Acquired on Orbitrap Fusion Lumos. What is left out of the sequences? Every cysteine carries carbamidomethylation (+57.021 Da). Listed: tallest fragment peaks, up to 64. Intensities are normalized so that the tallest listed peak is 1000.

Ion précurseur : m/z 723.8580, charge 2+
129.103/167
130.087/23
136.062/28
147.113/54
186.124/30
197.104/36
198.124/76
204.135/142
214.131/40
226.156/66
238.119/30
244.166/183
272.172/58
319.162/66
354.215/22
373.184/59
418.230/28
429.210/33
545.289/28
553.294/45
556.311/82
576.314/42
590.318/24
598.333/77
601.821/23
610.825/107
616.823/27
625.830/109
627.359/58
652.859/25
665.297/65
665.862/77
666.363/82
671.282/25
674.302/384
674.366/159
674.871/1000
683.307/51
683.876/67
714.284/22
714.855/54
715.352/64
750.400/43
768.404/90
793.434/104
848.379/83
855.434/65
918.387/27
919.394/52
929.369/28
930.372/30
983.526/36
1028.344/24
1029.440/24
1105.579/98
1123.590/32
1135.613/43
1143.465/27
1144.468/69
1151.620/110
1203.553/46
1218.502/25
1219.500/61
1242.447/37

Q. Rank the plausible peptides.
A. KS[Phospho]PAKSPNPSTPR (firm, 99%)

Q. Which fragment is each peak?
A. 198.124 b2-H3PO4; 272.172 y2; 576.314 y11++; 610.825 y12-H3PO4++; 674.871 precursor-H3PO4++; 714.855 precursor-H2O++; 715.352 precursor-NH3++; 768.404 y7; 855.434 y8; 983.526 y9; 1151.620 y11